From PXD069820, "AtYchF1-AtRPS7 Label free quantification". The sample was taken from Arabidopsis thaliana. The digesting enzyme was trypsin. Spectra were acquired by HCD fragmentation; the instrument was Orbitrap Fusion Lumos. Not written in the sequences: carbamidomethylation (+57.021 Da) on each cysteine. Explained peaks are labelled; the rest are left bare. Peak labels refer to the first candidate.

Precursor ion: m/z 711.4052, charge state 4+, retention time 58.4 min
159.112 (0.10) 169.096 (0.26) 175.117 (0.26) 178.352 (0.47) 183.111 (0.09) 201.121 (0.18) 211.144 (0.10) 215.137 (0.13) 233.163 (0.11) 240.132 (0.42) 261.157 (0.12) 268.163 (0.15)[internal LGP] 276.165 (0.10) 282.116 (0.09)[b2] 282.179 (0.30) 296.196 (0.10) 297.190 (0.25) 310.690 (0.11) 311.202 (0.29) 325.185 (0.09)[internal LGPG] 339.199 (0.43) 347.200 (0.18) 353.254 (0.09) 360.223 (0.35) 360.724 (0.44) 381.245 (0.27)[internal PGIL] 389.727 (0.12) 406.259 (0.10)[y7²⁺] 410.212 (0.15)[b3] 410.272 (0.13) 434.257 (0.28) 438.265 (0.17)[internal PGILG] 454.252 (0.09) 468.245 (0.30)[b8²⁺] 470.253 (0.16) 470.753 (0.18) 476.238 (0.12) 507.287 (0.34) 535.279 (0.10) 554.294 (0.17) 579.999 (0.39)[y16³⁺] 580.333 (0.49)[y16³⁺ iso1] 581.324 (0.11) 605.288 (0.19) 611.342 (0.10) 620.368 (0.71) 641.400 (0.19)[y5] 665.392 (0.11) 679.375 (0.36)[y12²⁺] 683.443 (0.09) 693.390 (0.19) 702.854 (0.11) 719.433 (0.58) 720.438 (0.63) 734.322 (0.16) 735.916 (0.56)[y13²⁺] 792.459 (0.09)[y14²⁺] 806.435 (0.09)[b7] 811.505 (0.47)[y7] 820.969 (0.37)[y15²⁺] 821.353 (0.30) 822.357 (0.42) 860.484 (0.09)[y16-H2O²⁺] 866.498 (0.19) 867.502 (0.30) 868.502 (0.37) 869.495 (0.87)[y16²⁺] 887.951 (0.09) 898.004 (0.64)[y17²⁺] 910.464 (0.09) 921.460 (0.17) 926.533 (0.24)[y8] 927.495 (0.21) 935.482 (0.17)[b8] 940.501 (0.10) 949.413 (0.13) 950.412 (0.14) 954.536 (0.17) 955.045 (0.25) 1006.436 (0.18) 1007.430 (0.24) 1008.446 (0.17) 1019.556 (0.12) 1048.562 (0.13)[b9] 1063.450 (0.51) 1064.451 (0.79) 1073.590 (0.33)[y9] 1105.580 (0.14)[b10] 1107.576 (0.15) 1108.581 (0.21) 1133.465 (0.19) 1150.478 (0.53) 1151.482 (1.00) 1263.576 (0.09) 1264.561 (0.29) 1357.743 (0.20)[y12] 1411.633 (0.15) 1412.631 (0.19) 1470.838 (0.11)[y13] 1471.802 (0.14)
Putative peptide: (carb)-THKPLSVELGPGILGNIFDGIQRPLK [favoured, 65%]; or THK(carb)PLSVELGPGILGNIFDGIQRPLK [outside chance, 5%]